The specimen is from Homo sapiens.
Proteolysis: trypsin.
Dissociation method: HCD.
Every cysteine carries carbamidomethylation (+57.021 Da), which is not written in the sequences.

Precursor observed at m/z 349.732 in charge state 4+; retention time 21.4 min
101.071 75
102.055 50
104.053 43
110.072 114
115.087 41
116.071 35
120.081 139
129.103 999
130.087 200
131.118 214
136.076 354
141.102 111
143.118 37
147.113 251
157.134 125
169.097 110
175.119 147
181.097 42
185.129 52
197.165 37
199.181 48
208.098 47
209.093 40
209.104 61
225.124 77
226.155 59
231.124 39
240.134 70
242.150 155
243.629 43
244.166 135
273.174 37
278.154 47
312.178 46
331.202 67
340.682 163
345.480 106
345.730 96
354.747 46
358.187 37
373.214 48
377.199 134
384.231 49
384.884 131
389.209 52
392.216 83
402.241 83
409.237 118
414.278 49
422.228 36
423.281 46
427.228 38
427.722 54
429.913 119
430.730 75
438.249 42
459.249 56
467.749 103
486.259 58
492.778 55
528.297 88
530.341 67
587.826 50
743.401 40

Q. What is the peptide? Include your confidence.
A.
1. KLQKAALLKASPK - 0.99

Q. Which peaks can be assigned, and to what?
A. y(1)-H2O at 129.10; y(1) at 147.11; y(1)-NH3 at 130.09; y(2) at 244.17; p-NH3 4+ at 345.48; p-NH3 4+ iso1 at 345.73; y(4) at 402.24; imm(Q) at 101.07; y(3) at 331.20; y(5) at 530.34; y(8) 2+ at 414.28; y(4)-H2O at 384.23; y(12) 3+ at 423.28

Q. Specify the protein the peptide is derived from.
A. Large ribosomal subunit protein eL14 (RPL14, P50914), residues 129 to 141.

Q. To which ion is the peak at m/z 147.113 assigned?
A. m/z 147.113 is y(1): the last residue (K), charge 1+.